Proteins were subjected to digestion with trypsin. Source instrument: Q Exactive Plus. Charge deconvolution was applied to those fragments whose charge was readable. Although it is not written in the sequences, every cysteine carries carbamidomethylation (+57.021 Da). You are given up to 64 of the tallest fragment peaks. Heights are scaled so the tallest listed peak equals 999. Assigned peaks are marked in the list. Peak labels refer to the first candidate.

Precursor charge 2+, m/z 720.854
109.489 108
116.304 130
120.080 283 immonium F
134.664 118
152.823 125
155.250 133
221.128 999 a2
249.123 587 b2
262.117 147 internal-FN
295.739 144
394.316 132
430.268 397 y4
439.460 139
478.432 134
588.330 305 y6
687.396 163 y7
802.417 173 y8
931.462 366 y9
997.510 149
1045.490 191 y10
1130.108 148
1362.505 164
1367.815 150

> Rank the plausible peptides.
TFFNEDVASPSVK (almost certain)

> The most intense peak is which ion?
What appears at m/z 221.128 is a2, namely the first 2 residues (TF), charge 1+, minus CO.

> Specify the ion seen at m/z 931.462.
Assignment for m/z 931.462: y9, i.e. the last 9 residues (EDVASPSVK), charge 1+.

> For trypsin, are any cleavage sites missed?
None.

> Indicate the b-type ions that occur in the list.
b2.